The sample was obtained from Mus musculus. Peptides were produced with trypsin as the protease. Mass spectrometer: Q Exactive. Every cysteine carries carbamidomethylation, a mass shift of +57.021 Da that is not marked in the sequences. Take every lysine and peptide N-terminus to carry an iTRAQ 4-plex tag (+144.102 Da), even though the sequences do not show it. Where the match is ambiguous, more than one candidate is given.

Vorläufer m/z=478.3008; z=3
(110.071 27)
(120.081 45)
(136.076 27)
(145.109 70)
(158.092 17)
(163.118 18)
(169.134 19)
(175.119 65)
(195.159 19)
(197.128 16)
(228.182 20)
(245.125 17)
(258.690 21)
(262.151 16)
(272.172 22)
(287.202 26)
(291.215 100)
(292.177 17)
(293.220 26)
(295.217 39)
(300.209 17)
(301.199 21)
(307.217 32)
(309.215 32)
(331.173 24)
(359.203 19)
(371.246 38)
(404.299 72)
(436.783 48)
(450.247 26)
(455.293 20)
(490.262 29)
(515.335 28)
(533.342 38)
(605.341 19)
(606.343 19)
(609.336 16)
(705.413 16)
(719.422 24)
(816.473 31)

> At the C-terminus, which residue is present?
The residue is lysine (K).

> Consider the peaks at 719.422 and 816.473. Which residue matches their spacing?
The match is proline (P): gap 97.051, residue mass 97.053.

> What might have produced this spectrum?
VKTPWELK 0.99

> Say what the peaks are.
* 145.11 = tag ion
* 258.69 = b2^2
* 291.22 = y1
* 300.21 = b3-H2O^2
* 309.22 = b3^2
* 404.30 = y2
* 515.34 = y3-H2O
* 533.34 = y3
* 719.42 = y4
* 816.47 = y5

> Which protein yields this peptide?
ATP synthase F(0) complex subunit 8 (Mtatp8, P03930), residues 47 to 54; number of other genes with the same peptide: 1.

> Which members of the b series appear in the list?
b2 and b3.

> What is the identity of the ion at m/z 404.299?
Peak m/z 404.299 -> y2: the last 2 residues (LK), charge 1+.

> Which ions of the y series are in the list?
y1, y2, y3, y4 and y5.